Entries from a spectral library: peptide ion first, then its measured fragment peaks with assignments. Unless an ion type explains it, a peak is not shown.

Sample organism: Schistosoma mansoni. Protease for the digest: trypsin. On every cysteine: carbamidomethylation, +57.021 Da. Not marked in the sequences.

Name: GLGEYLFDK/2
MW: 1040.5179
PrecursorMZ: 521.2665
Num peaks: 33
84.045 23 Imm-E-H2O
84.081 82 Imm-K-NH3
86.097 705 Imm-L/I
102.055 24 Imm-E
120.081 101 Imm-F
129.102 111 y1-H2O+
130.086 75 y1-NH3+
136.075 359 Imm-Y
143.118 999 a2+
147.112 139 y1+
159.076 47 internal GE-CO
171.112 175 b2+
187.071 103 internal GE
228.134 46 b3+
233.164 27 internal LF-CO
244.128 26 y2-H2O+
245.112 12 y2-NH3+
249.159 80 internal YL-CO
261.158 17 internal LF
262.139 200 y2+
263.103 14 internal FD
265.117 13 internal EY-CO
277.154 61 internal YL
293.112 28 internal EY
300.155 12 internal LGE
332.123 11 internal GEY-H2O
350.134 270 internal GEY
376.187 22 internal LFD
409.207 237 y3+
463.218 38 internal LGEY
685.354 94 y5+
814.395 11 y6+
871.417 145 y7+
Chance of being right: 99%

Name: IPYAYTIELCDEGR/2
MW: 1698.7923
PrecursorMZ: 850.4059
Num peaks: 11
136.076 999 Imm-Y
175.119 876 y1+
183.149 328 a2+
211.144 227 b2+
356.193 191 b3-H2O+
361.183 171 y3+
749.328 197 y6+
991.455 304 y8+
1092.493 477 y9+
1255.569 476 y10+
1326.605 313 y11+
Chance of being right: 99%

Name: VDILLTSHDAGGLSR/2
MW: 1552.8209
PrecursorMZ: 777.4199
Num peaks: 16
110.070 585 Imm-H
175.119 691 y1+
215.101 204 b2+
228.134 164 internal GGL
315.166 538 internal GGLS
328.187 713 b3+
342.203 189 internal DIL
432.248 314 y4+
489.276 171 y5+
560.315 704 y6+
675.346 413 y7+
812.403 572 y8+
899.427 654 y9+
982.454 223 y10-H2O+
1000.479 931 y10+
1113.565 999 y11+
Chance of being right: 99%

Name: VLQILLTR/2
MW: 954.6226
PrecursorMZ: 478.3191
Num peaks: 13
72.081 264 Imm-V
84.045 67 Imm-Q-NH3
86.097 999 Imm-L/I
101.071 112 Imm-Q
175.119 112 y1+
185.164 190 a2+
213.159 54 b2+
259.139 30 y2-NH3+
276.166 36 y2+
389.249 44 y3+
502.334 123 y4+
725.463 82 y6-H2O+
743.475 148 y6+
Chance of being right: 99%

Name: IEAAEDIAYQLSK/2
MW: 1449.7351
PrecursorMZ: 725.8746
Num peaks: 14
101.071 279 Imm-Q
102.055 682 Imm-E
129.102 544 y1-H2O+
130.086 214 y1-NH3+
136.075 572 Imm-Y
147.113 380 y1+
215.138 852 a2+
225.123 566 b2-H2O+
234.145 230 y2+
243.133 999 b2+
314.171 286 b3+
347.229 159 y3+
638.353 238 y5+
709.388 307 y6+
Chance of being right: 99%

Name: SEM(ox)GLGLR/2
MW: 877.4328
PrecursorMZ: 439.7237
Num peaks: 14
84.045 106 Imm-E-H2O
86.097 999 Imm-L/I
102.055 91 Imm-E
112.087 42 Imm-R-NH3
175.119 306 y1+
189.087 179 a2+
217.081 77 b2+
228.134 33 internal GLG
288.203 55 y2+
328.200 35 y3-NH3+
345.224 124 y3+
515.329 215 y5+
598.366 246 y6-CH4SO+
662.367 36 y6+
Chance of being right: 99%